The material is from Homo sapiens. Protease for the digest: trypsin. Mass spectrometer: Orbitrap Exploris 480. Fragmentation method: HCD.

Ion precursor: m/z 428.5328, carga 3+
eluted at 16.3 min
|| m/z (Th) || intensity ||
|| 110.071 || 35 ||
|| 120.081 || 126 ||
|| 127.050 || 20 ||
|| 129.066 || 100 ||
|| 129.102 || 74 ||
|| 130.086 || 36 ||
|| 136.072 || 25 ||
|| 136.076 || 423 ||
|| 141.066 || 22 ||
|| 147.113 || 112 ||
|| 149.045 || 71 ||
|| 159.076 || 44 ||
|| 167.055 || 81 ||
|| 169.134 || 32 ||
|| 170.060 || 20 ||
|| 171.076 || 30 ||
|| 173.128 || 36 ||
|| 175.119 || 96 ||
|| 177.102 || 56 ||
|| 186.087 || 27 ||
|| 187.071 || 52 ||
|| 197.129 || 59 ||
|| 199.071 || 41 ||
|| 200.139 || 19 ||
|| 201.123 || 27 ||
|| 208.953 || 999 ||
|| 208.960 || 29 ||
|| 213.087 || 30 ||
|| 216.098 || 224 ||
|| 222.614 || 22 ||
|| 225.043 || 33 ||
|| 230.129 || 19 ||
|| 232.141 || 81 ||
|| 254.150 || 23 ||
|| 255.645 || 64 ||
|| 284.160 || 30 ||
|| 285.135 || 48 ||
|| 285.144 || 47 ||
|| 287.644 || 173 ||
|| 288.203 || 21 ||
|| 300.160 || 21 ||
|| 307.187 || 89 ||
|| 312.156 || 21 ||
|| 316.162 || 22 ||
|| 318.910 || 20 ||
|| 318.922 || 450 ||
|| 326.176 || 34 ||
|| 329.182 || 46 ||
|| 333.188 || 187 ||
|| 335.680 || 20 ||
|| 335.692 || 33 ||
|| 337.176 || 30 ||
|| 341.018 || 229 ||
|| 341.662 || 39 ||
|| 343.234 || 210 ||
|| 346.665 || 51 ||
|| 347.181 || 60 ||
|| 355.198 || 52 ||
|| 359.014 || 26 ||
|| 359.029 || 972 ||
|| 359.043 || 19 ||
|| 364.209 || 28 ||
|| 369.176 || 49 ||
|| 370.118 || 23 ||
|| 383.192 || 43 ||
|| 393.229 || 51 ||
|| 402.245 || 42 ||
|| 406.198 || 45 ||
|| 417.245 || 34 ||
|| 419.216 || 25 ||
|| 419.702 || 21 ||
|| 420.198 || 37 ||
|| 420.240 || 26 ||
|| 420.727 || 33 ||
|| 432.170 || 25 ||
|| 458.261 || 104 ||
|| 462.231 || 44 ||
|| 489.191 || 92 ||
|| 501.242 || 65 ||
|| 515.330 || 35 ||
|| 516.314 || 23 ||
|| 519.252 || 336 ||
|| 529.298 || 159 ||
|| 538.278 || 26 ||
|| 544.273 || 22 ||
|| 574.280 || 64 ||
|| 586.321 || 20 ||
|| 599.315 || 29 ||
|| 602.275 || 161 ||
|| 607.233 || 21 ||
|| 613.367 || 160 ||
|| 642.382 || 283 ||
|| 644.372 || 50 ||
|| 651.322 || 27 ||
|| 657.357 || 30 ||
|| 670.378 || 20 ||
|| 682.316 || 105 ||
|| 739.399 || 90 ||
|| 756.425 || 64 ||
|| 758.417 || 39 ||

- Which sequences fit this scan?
  - FHM[Oxidation]GLYGETGR 0.99

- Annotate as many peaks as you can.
  175.119: y1+, 232.141: y2+, 333.188: y3+, 462.231: y4+, 519.252: y5+, 682.316: y6+, 341.662: y6++, 285.135: b2+, 432.170: b3+, 489.191: b4+, 602.275: b5+, 316.162: y3-NH3+, 222.614: y4-H2O++, 501.242: y5-H2O+, 538.278: b5-CH4SO+, 574.280: a5+, 110.071: immonium H, 120.081: immonium F, 136.076: immonium Y

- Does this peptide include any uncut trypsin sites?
  No, none.

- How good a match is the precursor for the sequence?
  That is an error of +0.1 ppm, since the calculated m/z is 428.5328.

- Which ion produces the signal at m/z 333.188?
  The m/z 333.188 peak is y3+, meaning the last 3 residues (TGR), charge 1+.